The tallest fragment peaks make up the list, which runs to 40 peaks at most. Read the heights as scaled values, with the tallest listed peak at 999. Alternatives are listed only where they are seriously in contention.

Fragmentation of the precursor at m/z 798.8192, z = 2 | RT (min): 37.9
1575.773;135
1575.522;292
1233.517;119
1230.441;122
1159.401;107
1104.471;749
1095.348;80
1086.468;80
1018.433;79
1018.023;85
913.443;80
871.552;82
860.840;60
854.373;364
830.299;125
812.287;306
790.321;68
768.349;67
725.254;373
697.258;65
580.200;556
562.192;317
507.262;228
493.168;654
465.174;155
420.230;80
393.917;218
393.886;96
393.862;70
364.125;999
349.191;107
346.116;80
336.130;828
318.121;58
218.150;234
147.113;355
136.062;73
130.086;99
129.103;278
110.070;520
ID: EN(-nh3)HESYSMESAMAK
Certainty: likely, 70%
Peak annotations:
1575.773;135 (?)
1575.522;292 (?)
1233.517;119 (y11)
1230.441;122 (b11-H2O)
1159.401;107 (b10-H2O)
1104.471;749 (y10)
1095.348;80 (?)
1086.468;80 (y10-H2O)
1018.433;79 (?)
1018.023;85 (?)
913.443;80 (?)
871.552;82 (?)
860.840;60 (?)
854.373;364 (y8)
830.299;125 (b7)
812.287;306 (b7-H2O)
790.321;68 (?)
768.349;67 (?)
725.254;373 (b6-H2O)
697.258;65 (?)
580.200;556 (b5)
562.192;317 (b5-H2O)
507.262;228 (y5)
493.168;654 (b4)
465.174;155 (a4)
420.230;80 (y4)
393.917;218 (?)
393.886;96 (?)
393.862;70 (?)
364.125;999 (b3)
349.191;107 (y3)
346.116;80 (b3-H2O)
336.130;828 (a3)
318.121;58 (?)
218.150;234 (y2)
147.113;355 (y1)
136.062;73 (?)
130.086;99 (y1-NH3)
129.103;278 (y1-H2O)
110.070;520 (immonium H)

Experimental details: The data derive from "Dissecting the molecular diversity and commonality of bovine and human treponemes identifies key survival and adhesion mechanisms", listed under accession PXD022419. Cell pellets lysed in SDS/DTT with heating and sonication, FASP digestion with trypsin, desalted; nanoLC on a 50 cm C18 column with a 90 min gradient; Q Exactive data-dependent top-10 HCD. Conditions of this sample: organism: Treponema phagedenis; material: cell pellet. The proteins were cleaved with trypsin. What were the spectra measured on? Q Exactive.